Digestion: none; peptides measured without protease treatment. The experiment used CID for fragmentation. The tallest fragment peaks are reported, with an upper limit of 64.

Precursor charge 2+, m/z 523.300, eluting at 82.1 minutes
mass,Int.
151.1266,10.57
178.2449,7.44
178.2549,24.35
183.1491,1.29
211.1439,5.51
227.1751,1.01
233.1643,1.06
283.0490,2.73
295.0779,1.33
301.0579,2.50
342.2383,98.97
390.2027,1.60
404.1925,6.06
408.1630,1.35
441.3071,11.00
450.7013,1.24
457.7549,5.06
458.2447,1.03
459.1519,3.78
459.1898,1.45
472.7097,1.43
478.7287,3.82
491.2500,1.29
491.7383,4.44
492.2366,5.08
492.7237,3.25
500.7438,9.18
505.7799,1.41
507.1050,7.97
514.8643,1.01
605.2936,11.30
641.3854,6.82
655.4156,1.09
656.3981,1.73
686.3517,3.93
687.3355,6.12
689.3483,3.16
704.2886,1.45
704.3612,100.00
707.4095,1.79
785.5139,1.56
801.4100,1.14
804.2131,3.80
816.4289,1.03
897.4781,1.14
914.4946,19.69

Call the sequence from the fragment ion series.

With m/z 523.300 and charge 2+, the precursor has a neutral mass of 1044.585 Da.

Series: y; read from: C-terminus; start: water plus a proton (19.018):
y ion 342.2383: +323.2205 = a stretch of undetermined residues
y ion 441.3071: +99.0688 = V
y ion 656.3981: +215.0910 = a gap (could be N + T, or Q + S, in either order)
The whole peptide (MH+) lies 389.19 above the last y ion, matching a stretch of undetermined residues

b series, read from the N-terminus, beginning at a proton (1.007):
b ion 390.2027: +389.1954 = a stretch of undetermined residues
b ion 491.2500: +101.0473 = T
b ion 605.2936: +114.0436 = N
b ion 704.3612: +99.0676 = V
b ion 801.4100: +97.0488 = P
b ion 914.4946: +113.0846 = L/I
The whole peptide (MH+ - H2O) lies 113.09 above the last b ion, matching L/I

Putting the steps together: [389.1954 Da]TNVPLL. This is not a full sequence. Leu and Ile weigh the same, so both are written L.

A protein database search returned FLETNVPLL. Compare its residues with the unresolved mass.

389.1954: FLE, 389.195 by calculation
Total: 1044.586 Da calculated, 1044.585 Da from the precursor.

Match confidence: confident
Fragment ions: int. PL-28 at 183.1491, int. PL at 211.1439, y2-18 at 227.1751, a2 at 233.1643, y3 at 342.2383, b3 at 390.2027, y4 at 441.3071, b4 at 491.2500, b5 at 605.2936, y6 at 656.3981, b6-18 at 686.3517, b6-17 at 687.3355, b6 at 704.3612, b7 at 801.4100, b8-17 at 897.4781, b8 at 914.4946